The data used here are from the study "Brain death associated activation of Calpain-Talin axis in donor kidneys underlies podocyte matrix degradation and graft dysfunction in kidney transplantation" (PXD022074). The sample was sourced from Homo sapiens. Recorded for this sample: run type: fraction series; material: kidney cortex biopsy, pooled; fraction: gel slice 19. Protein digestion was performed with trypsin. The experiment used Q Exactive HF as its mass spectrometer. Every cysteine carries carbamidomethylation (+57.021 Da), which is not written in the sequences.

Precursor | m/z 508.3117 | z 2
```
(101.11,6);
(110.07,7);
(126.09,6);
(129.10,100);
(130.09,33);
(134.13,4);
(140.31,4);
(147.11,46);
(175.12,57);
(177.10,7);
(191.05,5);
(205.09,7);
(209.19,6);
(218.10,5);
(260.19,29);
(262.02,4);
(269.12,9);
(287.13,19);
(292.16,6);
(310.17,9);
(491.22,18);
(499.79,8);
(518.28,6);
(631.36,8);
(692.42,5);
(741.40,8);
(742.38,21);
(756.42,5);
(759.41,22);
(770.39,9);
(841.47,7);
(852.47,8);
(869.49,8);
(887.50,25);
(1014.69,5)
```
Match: KKQIEELK (very high)
Molecular formula: C45H82N12O14
Theoretical neutral mass: 1014.6073 Da
Precursor mass error: +1.5 ppm
Explained intensity: 52%
Backbone bonds with an ion: 5 of 7
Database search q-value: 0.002
Protein: Ubiquitin carboxyl-terminal hydrolase isozyme L1 (UCHL1, P09936)
Stretches of unproven order: none
What each peak is:
129.10	y1-H2O
147.11	y1
130.09	y1-NH3
260.19	y2
759.41	y6
499.79	p-NH3++
852.47	b7-NH3
631.36	y5
741.40	y6-H2O
518.28	y4
101.11	a1
756.42	b6